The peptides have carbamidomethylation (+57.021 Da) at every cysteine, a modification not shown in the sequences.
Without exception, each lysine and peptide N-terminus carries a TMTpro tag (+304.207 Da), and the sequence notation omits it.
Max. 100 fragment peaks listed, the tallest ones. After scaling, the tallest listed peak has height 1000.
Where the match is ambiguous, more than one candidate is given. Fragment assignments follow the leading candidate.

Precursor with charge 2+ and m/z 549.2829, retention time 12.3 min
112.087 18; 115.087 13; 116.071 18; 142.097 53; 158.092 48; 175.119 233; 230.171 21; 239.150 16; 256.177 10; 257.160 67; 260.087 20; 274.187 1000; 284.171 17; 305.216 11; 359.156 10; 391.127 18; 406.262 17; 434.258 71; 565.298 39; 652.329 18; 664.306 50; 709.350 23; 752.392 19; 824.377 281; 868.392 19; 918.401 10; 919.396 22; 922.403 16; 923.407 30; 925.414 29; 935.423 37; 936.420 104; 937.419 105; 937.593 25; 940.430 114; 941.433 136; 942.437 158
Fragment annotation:
m/z 112.09: imm. R-NH3
m/z 158.09: y1-NH3
m/z 175.12: y1
m/z 256.18: y2-H2O
m/z 257.16: y2-NH3
m/z 260.09: internal SGD
m/z 274.19: y2
m/z 305.22: tag ion
m/z 359.16: internal SGDV
m/z 391.13: internal MSGD
m/z 406.26: a1
m/z 434.26: b1
m/z 565.30: b2
m/z 652.33: b3
m/z 664.31: y6
m/z 709.35: b4
m/z 824.38: b5
Match: EMSGDVR
Chance of being right: 99%
Runners-up: none in contention
Modifications: only the fixed ones | Formula: C38[13C]7H77N11[15N]2O16S | Monoisotopic mass: 1096.5507 Da | Share of listed intensity explained: 67% | Bonds covered: 6 of 6 | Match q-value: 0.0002 | Source protein: Annexin A6 (ANXA6, P08133) | Location: 581-587 | Taxon: Homo sapiens | Observed mass: 1096.551 Da | Order taken from the database: none

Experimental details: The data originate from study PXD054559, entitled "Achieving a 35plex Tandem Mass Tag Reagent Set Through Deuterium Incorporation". The specimen is from Homo sapiens. Sample conditions: material: cells. Cleavage enzyme: trypsin. Note that fragmentation was by HCD.